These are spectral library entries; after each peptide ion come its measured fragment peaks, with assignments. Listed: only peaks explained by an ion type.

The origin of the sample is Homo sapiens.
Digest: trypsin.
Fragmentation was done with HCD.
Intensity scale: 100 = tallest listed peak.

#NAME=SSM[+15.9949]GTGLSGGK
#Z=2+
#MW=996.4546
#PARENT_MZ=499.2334
Ion m/z    Int. (%)   assignment
================================
129.101    3          y1-H2O
130.086    2          y1-NH3
147.076    16         a2
175.071    19         b2
187.107    4          y2-NH3
205.063    9          internal-M[+15.9949]G
235.074    3          internal-SM[+15.9949]
261.154    17         y3
304.094    3          b3-H2O
348.186    31         y4
380.202    27         y9-CH4SO++
403.196    18         y9-H2O++
403.693    9          y9-NH3++
412.199    19         y9++
423.718    3          y10-CH4SO++
455.716    11         y10++
461.269    4          y5
467.233    15         prec-CH4SO++
490.228    9          prec-H2O++
518.291    32         y6
601.331    9          y7-H2O
619.336    16         y7
658.347    11         y8-H2O
676.360    100        y8
759.398    10         y9-CH4SO
823.391    21         y9
$$$$
Confidence: 0.99

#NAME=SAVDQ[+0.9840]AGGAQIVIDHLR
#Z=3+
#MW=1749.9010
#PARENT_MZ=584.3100
Ion m/z    Int. (%)   assignment
================================
131.082    33         a2
159.077    49         b2
171.113    8          internal-AV
175.119    11         y1
186.087    10         internal-AGG
200.103    7          internal-AQ
215.102    6          internal-VD
242.150    7          internal-QI
245.077    24         internal-DQ[+0.9840]
257.124    9          internal-GAQ
288.204    9          y2
316.113    9          internal-DQ[+0.9840]A
318.182    6          y5-H2O++
344.146    8          internal-VDQ[+0.9840]
425.261    42         y3
488.783    20         y8-NH3++
540.284    37         y4
589.832    10         y11++
625.353    11         y12++
653.371    61         y5
680.871    8          y13-H2O++
747.386    22         y14++
752.441    100        y6
796.921    7          y15++
865.522    61         y7
976.551    9          y8-NH3
993.579    32         y8
1121.640   9          y10
1178.649   23         y11
$$$$
Confidence: 0.99

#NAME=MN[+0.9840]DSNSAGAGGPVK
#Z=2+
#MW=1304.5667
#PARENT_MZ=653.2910
Ion m/z    Int. (%)   assignment
================================
129.103    14         y1-H2O
130.086    6          y1-NH3
147.113    17         y1
202.082    4          internal-SN
229.064    12         b2-H2O
230.049    48         b2-NH3
247.074    25         b2
343.233    15         y3
344.090    7          b3-H2O
345.075    34         b3-NH3
362.100    32         b3
400.257    20         y4
449.132    8          b4
457.277    40         y5
528.313    15         y6
545.164    6          b5-H2O
585.335    81         y7
650.201    4          b6
656.371    59         y8
743.404    71         y9
840.423    5          y10-NH3
857.446    63         y10
927.459    13         y11-NH3
944.480    100        y11
1041.504   13         y12-H2O
1059.506   100        y12
$$$$
Confidence: 0.99